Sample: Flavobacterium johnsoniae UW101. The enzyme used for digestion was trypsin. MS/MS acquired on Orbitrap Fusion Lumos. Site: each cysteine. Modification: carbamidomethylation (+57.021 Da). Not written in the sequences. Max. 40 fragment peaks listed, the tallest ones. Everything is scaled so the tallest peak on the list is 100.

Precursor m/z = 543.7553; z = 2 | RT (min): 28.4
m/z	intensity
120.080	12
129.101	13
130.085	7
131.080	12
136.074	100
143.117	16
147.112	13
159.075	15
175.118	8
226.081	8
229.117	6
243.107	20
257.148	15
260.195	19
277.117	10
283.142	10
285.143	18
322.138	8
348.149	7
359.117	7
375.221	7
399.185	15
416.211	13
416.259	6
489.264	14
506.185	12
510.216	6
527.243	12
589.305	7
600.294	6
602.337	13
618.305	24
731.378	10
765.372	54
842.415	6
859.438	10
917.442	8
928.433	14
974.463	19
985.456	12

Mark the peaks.
147.112: y1, 260.195: y2, 375.221: y3, 489.264: y4, 618.305: y5, 765.372: y6, 928.433: y7, 985.456: y8, 159.075: b2, 322.138: b3, 129.101: y1-H2O, 130.085: y1-NH3, 600.294: y5-H2O, 131.080: a2, 277.117: internal-FE, 359.117: internal-END, 506.185: internal-FEND, 120.080: immonium F, 136.074: immonium Y

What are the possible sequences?
TGYFENDLK, confident, 99%
Likely co-fragmented peptide: IDQEWIQR/2 at m/z 544.28, with 175.118: y1, 229.117: b2, 416.259: y3, 602.337: y4, 731.378: y5, 859.438: y6, 974.463: y7